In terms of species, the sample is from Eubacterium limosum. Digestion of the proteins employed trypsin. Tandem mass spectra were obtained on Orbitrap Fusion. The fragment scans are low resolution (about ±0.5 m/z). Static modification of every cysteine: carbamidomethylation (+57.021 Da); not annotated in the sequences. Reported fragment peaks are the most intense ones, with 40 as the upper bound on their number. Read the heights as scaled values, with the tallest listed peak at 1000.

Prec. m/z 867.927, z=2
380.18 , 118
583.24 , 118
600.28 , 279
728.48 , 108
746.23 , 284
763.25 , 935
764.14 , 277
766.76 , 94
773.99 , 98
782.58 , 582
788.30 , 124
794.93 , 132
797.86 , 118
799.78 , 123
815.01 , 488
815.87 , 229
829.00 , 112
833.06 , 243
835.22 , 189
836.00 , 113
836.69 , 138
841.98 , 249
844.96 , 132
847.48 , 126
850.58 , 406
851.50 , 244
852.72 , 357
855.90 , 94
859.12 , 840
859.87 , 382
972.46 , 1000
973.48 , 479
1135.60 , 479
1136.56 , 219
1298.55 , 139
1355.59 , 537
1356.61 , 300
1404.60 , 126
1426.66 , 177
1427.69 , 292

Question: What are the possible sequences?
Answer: GNHAGYYPESTNIALK
Chance of being right: 0.99
Alternatives: n/a

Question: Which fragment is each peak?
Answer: 972.46 y9 | 1135.60 y10 | 1298.55 y11 | 1355.59 y12 | 1426.66 y13 | 782.58 y14^2 | 380.18 b4 | 600.28 b6 | 763.25 b7 | 1404.60 b13 | 794.93 b15^2 | 583.24 b6-NH3 | 746.23 b7-NH3 | 859.12 parent-H2O^2 | 859.87 parent-NH3^2 | 764.14 b7 iso1 | 973.48 y9 iso1 | 1136.56 y10 iso1 | 1356.61 y12 iso1